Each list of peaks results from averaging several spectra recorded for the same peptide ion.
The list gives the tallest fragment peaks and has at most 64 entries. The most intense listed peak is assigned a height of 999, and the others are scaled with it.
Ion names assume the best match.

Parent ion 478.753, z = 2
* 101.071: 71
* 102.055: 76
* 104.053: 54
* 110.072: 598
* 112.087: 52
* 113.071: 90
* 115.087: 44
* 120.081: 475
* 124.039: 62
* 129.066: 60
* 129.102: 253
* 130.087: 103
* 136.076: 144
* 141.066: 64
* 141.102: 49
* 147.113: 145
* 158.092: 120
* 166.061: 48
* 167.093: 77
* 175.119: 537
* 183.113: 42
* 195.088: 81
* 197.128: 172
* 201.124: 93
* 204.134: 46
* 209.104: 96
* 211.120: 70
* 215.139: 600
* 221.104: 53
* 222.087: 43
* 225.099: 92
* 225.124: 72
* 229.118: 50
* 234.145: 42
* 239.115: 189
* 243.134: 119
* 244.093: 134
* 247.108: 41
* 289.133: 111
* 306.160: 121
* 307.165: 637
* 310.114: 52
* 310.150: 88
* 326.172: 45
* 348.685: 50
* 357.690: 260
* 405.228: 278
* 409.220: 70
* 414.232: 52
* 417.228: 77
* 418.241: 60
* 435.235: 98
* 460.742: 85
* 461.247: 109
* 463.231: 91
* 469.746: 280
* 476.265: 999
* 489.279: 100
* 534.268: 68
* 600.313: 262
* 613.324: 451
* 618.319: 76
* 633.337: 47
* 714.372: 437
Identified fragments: y1 +R (175.119), y2 +M (306.160), y3 +V (405.228), y4 +A (476.265), y5 +H (613.324), y5(2+) (307.165), y6 +T (714.372), y6(2+) (357.690), y7(2+) +L (414.232), b2 +EL (243.134), y1-17 (158.092), y2-17 (289.133), y6-18(2+) (348.685), b2-18 (225.124), b4-18 (463.231), b5-18 (534.268), b6-18 (633.337), a1 (102.055), a2 (215.139), parent-18(2+) (469.746), internal-HA (209.104), internal-TH-28 (211.120), internal-TH-18 (221.104), internal-TH (239.115), internal-THA (310.150), internal-THAV (409.220), imm M (104.053), imm H (110.072), imm R-17 (112.087)
Interpretation: ELTHAVMR (prob. 99%)
Chemical formula: C40H69N13O12S; Calculated mass: 955.4909 Da; Order not shown by the fragments: none

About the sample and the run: Taxonomy: Escherichia coli. For these spectra the fragmentation method was HCD.